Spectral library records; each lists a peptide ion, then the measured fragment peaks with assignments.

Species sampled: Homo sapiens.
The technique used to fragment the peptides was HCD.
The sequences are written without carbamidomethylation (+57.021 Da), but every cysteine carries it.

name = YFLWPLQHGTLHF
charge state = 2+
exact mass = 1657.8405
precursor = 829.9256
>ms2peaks
120.081  10 "immonium F"
136.076  10 "immonium Y"
141.102  5
151.076  3
159.093  18 "immonium W"
174.112  4
247.736  4
272.176  4
283.144  49 "a2"
303.143  9 "y2"
311.140  89 "b2"
345.902  6
353.098  6
424.222  28 "b3"
442.113  7
442.165  7
525.280  29 "y9 2+"
574.301  8 "y5"
584.923  7
610.308  6 "b4"
618.322  6 "y10 2+"
618.816  5
634.338  7
686.317  6
711.357  19 "y6"
747.419  21
884.470  17
937.224  8
952.504  6 "y8"
974.308  6
1049.553  100 "y9"
1171.170  6
1235.641  17 "y10"
$$$$
Match confidence: high, 99%

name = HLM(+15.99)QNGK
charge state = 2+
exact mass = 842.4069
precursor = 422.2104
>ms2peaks
110.071  56 "immonium H"
122.082  2
129.102  15 "y1-H2O"
130.086  5 "y1-NH3"
138.066  5
147.112  8 "y1"
178.134  2
186.124  2 "y2-H2O"
187.108  1 "y2-NH3"
204.134  11 "y2"
223.155  34 "a2"
251.150  45 "b2"
256.129  2
266.115  1
283.034  2
284.123  1
298.135  2
301.152  4 "y3-NH3"
311.030  2
312.135  2 "b5-NH3 2+"
316.178  6
318.139  1
318.178  7 "y3"
334.188  2 "b3-CH4SO"
348.667  8
349.163  4 "b6 2+"
353.680  1 "y6 2+"
364.184  2
372.693  2
380.177  4 "b3-H2O"
381.208  2
381.698  11
390.211  100 "precursor-CH4SO 2+"
398.186  4 "b3"
404.185  7
404.238  1
404.696  5
413.206  7 "precursor-H2O 2+"
413.698  14 "precursor-NH3 2+"
429.210  5 "y4-NH3"
446.236  2 "y4"
447.161  1
462.248  2 "b4-CH4SO"
503.258  1
512.249  5
526.241  6 "b4"
529.272  31 "y5-CH4SO"
543.271  1
560.279  4
576.296  4
593.269  23 "y5"
625.237  1
625.339  4
633.310  2 "b6-CH4SO"
634.303  1
640.292  5 "b5"
642.355  21 "y6-CH4SO"
651.327  2
680.287  2 "b6-NH3"
689.336  4 "y6-NH3"
697.309  6 "b6"
698.303  3
706.352  19 "y6"
715.325  6
$$$$
Match confidence: high, 99%

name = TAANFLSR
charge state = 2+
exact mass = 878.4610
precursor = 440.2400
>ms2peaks
115.086  1
120.081  7 "immonium F"
122.081  8
129.102  6
134.993  12
136.075  2
136.988  4
143.118  20
145.097  61 "a2"
147.112  1
150.988  7
155.081  2 "b2-H2O"
157.096  1
158.092  1 "y1-NH3"
171.113  8
173.091  43 "b2"
175.119  12 "y1"
185.164  4
186.086  5 "int(AN)"
199.107  2
226.117  3 "b3-H2O"
234.123  2
244.128  6 "b3"
245.123  2 "y2-NH3"
251.119  4
257.122  1 "int(AAN)"
262.150  12 "y2"
333.154  2 "int(ANF)"
358.168  1 "b4"
359.155  7
373.694  2
375.197  1
375.234  16 "y3"
379.693  2
380.190  1
388.699  5
401.215  1
401.709  6
409.712  3
410.210  4
410.714  16
417.249  1
418.717  15
425.725  2
431.725  10 "precursor-NH3 2+"
432.221  5
487.242  1
518.287  1
522.302  23 "y4"
541.304  1
551.238  7
595.272  1
608.262  32
610.259  8
619.318  5 "y5-NH3"
636.344  40 "y5"
665.355  6
690.355  8 "y6-NH3"
707.383  100 "y6"
709.367  4
718.353  2
778.420  12 "y7"
780.386  1
842.508  2
$$$$
Match confidence: fairly high, 90%

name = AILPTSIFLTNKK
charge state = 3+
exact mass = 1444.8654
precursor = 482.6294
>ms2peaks
120.081  41 "immonium F"
129.103  15 "y1-H2O"
134.226  4
147.114  6 "y1"
155.081  4
157.134  100 "a2"
159.113  31
171.113  16 "int(PT-CO)"
175.119  3
183.149  7 "int(LP-CO)"
185.128  66 "b2"
187.108  18
191.118  6
199.109  16 "int(PT)"
211.144  3 "int(LP)"
219.113  15
232.761  3
233.165  4
248.306  3
268.129  7 "int(PTS-H2O)"
275.208  4 "y2"
286.138  5 "int(PTS)"
286.176  3
290.150  4
307.647  6
343.197  3
344.197  4
371.231  5
381.215  5
389.251  4 "y3"
393.692  6
395.792  4
405.179  23
430.204  5
441.227  6
450.233  12
490.301  7 "y4"
518.262  7
566.334  4
574.837  53 "y10 2+"
603.384  6 "y5"
604.355  3
614.289  13
631.381  14 "y11 2+"
631.879  16 "y11 2+ isotope"
715.335  6
750.450  28 "y6"
786.374  14
863.536  5 "y7"
883.074  4
899.458  5
950.561  25 "y8"
1051.608  26 "y9"
$$$$
Match confidence: high, 99%

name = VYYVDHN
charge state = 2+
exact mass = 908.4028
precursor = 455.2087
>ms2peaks
110.072  18 "immonium H"
119.050  2
120.082  2
129.103  2
132.229  1
134.121  1
136.077  100 "immonium Y"
141.494  1
146.000  1
155.333  1
156.078  3
175.119  2
198.405  2
203.048  1
225.099  4
235.085  2
235.145  63 "a2"
235.168  3
239.090  36
239.163  3
252.110  3 "y2-H2O"
253.094  19 "y2-NH3"
263.141  15 "b2"
266.127  3
270.121  25 "y2"
289.164  4
299.140  2
368.123  2 "y3-NH3"
385.150  22 "y3"
465.416  2
484.217  13 "y4"
487.233  8
515.228  12 "int(YVDH)"
629.274  4 "y5-H2O"
630.264  8
647.282  51 "y5"
810.356  14
811.348  5
$$$$
Match confidence: high, 99%

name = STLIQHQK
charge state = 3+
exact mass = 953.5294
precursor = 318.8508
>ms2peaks
101.071  16 "immonium Q"
110.072  45 "immonium H"
116.071  100
120.081  18
129.102  15 "y1-H2O"
130.087  13 "y1-NH3"
143.082  67
143.118  7
147.113  15 "y1"
161.092  63 "a2"
169.134  11
171.077  7 "b2-H2O"
175.119  16
187.144  67 "int(TL-CO)"
189.087  39 "b2"
197.129  27 "int(TL-H2O)"
199.181  87 "int(LI-CO)"
210.301  9
210.314  9
215.139  20 "int(TL)"
219.149  13
223.156  9
225.123  7
227.175  15 "int(LI)"
239.114  6
242.150  5 "int(IQ)"
246.156  10
248.115  16
249.098  17
257.161  14 "y2-H2O"
258.145  25 "y2-NH3"
261.643  5
262.135  10 "y4-NH3 2+"
266.125  32 "int(QH)"
274.188  6
275.171  21 "y2"
284.135  5
284.161  7 "b3-H2O"
293.168  5
302.843  6
309.671  10
312.846  10 "precursor-H2O 3+"
327.191  53 "y5 2+"
377.157  13
379.209  13 "int(IQH)"
383.732  55 "y6 2+"
387.271  17
390.210  30
394.184  13 "int(QHQ)"
412.230  61 "y3"
425.250  6 "y7-H2O 2+"
434.256  10 "y7 2+"
439.248  11
500.356  16
505.252  6
506.240  5
507.269  9 "int(IQHQ)"
522.279  44 "y4-H2O"
523.262  62 "y4-NH3"
537.279  26
540.289  79 "y4"
618.337  7
636.347  9 "y5-NH3"
653.373  89 "y5"
$$$$
Match confidence: fairly high, 90%
Alternative assignments: TSLIQHQK: very low, 5%